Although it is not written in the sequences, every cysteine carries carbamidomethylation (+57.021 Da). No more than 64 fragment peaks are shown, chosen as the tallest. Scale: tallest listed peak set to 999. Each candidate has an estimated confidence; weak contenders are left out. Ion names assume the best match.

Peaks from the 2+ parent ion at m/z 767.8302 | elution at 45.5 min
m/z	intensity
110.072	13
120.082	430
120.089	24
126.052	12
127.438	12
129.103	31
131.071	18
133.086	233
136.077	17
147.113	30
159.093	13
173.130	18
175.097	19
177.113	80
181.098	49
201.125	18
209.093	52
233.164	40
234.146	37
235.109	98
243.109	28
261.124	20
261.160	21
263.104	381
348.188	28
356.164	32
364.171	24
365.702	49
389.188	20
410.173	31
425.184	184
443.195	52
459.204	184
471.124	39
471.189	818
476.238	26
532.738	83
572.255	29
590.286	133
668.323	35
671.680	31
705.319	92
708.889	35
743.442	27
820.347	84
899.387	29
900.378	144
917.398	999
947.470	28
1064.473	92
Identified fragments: 147.113 -> y(1) +K, 234.146 -> y(2) +S, 348.188 -> y(3) +N, 590.286 -> y(5) +NQ, 705.319 -> y(6) +D, 820.347 -> y(7) +D, 917.398 -> y(8) +P, 459.204 -> y(8) 2+, 1064.473 -> y(9) +F, 532.738 -> y(9) 2+, 209.093 -> b(2) +[Gln->pyro-Glu]-QP, 356.164 -> b(3) +F, 471.189 -> b(4) +D, 129.103 -> y(1)-H2O, 899.387 -> y(8)-H2O, 900.378 -> y(8)-NH3, 181.098 -> a(2), 443.195 -> a(4), 235.109 -> int FD-CO, 243.109 -> int NQ, 263.104 -> int FD, 410.173 -> int FDF, 120.082 -> immonium F
Leading candidate: [Gln->pyro-Glu]-QPFDFPDDNQNSK - 99%
Mods: cyclisation to pyroglutamate on the N-terminus; Elemental formula: C67H91N17O25; Mass error: +5.6 ppm; Cleavages seen: 10 of 12; Protein's organism: Homo sapiens; Measured neutral mass: 1533.646 Da

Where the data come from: The biological source of the sample is Homo sapiens. The fragments were produced by HCD.